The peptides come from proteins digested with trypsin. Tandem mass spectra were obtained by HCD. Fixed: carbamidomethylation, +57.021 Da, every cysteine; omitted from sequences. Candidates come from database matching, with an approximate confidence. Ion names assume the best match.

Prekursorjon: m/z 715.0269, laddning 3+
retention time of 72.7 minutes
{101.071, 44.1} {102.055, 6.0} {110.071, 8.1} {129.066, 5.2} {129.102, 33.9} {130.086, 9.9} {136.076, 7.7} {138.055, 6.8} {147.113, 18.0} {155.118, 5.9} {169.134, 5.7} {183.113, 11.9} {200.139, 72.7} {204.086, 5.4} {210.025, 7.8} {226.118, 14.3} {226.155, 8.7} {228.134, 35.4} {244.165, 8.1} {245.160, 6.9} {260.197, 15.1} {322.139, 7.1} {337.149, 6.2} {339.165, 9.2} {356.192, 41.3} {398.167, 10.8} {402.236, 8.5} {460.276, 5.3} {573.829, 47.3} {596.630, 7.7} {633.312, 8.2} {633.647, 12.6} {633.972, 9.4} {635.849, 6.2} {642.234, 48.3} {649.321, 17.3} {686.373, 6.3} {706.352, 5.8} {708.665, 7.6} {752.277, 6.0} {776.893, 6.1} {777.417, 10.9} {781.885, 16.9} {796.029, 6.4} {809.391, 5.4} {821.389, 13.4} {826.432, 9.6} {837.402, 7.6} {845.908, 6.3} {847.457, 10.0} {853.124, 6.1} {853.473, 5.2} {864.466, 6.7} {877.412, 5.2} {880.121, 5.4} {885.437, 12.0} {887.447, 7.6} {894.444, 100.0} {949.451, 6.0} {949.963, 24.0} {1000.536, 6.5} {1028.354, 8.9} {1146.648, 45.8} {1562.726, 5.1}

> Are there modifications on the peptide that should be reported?
Negative.

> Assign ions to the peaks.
{"y1": 147.113, "y2": 260.197, "y4": 460.276, "y10": 1146.648, "y10^2": 573.829, "y14^2": 781.885, "y16^2": 894.444, "y16^3": 596.630, "b2": 228.134, "b3": 356.192, "y1-H2O": 129.102, "y1-NH3": 130.086, "y7-NH3": 847.457, "y15-NH3^2": 837.402, "y16-H2O^2": 885.437, "y17-NH3^2": 949.963, "b3-NH3": 339.165, "a2": 200.139, "internal-QP": 226.118, "internal-PQGD": 398.167, "internal-PQGDED": 642.234, "imm. Q": 101.071, "imm. E": 102.055}

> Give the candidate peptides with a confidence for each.
NLQPQGDEDPGKFKEAELK (confidence 0.99)